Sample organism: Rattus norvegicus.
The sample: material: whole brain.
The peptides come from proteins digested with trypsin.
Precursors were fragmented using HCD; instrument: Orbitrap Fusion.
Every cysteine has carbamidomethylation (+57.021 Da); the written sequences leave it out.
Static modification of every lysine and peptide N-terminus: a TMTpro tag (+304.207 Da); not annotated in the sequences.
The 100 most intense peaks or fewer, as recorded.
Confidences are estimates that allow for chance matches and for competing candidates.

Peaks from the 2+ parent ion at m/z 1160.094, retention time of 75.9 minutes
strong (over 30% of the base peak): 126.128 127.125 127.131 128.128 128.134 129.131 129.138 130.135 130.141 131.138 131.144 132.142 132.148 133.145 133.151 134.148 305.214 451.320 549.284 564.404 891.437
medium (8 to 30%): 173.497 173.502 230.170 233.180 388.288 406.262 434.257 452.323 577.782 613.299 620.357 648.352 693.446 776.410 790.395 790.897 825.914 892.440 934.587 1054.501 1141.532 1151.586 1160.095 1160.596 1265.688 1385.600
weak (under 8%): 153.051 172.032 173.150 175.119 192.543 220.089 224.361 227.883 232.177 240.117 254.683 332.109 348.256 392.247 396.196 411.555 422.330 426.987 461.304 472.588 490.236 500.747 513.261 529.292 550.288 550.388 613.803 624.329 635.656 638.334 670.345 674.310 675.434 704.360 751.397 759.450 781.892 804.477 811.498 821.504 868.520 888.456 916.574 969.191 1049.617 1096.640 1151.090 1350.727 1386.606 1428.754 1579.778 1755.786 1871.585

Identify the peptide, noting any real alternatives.
EDVQDYSEDLQEIK [almost certain]

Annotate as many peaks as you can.
y1+ +K 451.320, y2+ +I 564.404, y3+ +E 693.446, y4+ +Q 821.504, y5+ +L 934.587, y6+ +D 1049.617, y8+ +SE 1265.688, y9+ +Y 1428.754, b1+ +E 434.257, b2+ +D 549.284, b3+ +V 648.352, b4+ +Q 776.410, b5+ +D 891.437, b6+ +Y 1054.501, b7+ +S 1141.532, b9+ +ED 1385.600, b12+ +LQE 1755.786, y3-H2O+ 675.434, y4-NH3+ 804.477, y5-H2O+ 916.574, a1+ 406.262, a3+ 620.357, p-H2O++ 1151.090, p-NH3++ 1151.586, p++ 1160.095, internal SED 332.109, tag ion 305.214, tag reporter 126.128, tag reporter 127.125, tag reporter 127.131, tag reporter 128.128, tag reporter 128.134, tag reporter 129.131, tag reporter 129.138, tag reporter 130.135, tag reporter 130.141, tag reporter 131.138, tag reporter 131.144, tag reporter 132.142, tag reporter 132.148, tag reporter 133.145, tag reporter 133.151, tag reporter 134.148, y1+ iso1 452.323, b2+ iso1 550.288, b5+ iso1 892.440, p++ iso1 1160.596, b9+ iso1 1386.606

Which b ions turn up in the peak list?
b1, b2, b3, b4, b5, b6, b7, b9 and b12.

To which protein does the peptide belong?
Mitochondrial proton/calcium exchanger protein (Letm1, Q5XIN6), residues 573 to 586.